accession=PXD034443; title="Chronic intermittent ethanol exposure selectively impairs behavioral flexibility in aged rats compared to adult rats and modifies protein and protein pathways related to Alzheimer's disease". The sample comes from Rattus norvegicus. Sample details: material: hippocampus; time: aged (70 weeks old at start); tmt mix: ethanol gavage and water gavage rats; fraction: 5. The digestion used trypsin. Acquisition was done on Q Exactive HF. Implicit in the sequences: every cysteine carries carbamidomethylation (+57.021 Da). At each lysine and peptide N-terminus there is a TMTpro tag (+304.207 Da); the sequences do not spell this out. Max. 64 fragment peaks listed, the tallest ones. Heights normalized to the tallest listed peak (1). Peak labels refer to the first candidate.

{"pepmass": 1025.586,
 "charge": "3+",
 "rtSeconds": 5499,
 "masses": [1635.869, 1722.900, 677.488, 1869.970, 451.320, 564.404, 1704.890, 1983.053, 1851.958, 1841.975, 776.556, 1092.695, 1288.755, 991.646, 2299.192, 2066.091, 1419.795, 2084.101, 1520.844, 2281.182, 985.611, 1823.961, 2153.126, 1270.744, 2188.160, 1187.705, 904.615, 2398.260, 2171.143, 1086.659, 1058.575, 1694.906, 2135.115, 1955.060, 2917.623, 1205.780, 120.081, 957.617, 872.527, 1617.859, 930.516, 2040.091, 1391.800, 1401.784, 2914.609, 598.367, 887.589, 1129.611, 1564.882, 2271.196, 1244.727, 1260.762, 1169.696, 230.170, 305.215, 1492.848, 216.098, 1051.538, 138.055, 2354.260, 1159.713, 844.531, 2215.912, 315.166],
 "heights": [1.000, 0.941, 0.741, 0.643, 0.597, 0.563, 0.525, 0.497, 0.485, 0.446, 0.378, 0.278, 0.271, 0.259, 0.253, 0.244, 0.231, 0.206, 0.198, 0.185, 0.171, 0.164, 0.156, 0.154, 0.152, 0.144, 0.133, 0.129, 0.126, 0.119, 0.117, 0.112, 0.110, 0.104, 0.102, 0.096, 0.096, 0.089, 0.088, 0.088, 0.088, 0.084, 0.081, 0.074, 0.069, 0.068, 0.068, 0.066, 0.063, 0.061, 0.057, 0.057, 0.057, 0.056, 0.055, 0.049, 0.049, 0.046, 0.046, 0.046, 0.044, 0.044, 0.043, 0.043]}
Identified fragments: 120.081 is imm(F), 216.098 is internal SQ, 305.215 is intact tag, 315.166 is internal SQV, 451.320 is y1, 564.404 is y2, 598.367 is b3-NH3, 677.488 is y3, 776.556 is y4, 844.531 is a6, 872.527 is b6, 887.589 is y5-NH3, 904.615 is y5, 957.617 is a7, 985.611 is b7, 991.646 is y6, 1086.659 is b8, 1092.695 is y7, 1159.713 is a9, 1169.696 is b9-H2O, 1187.705 is b9, 1205.780 is y8, 1260.762 is a10, 1270.744 is b10-H2O, 1288.755 is b10, 1391.800 is a11, 1401.784 is b11-H2O, 1419.795 is b11, 1492.848 is a12, 1520.844 is b12, 1617.859 is b13-H2O, 1635.869 is b13, 1694.906 is a14, 1704.890 is b14-H2O, 1722.900 is b14, 1841.975 is a15, 1851.958 is b15-H2O, 1869.970 is b15, 1955.060 is a16, 1983.053 is b16, 2066.091 is b17-H2O, 2084.101 is b17, 2153.126 is b18-H2O, 2171.143 is b18, 2271.196 is a19, 2281.182 is b19-H2O, 2299.192 is b19, 2398.260 is b20
Candidate: RGPTGVITTTMTDSFLTSQVLLK 99%
Modifications: only the fixed ones
Explained intensity: 90%
Bond coverage: 17 of 22
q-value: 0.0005
Residues the ladder does not order: R1-V6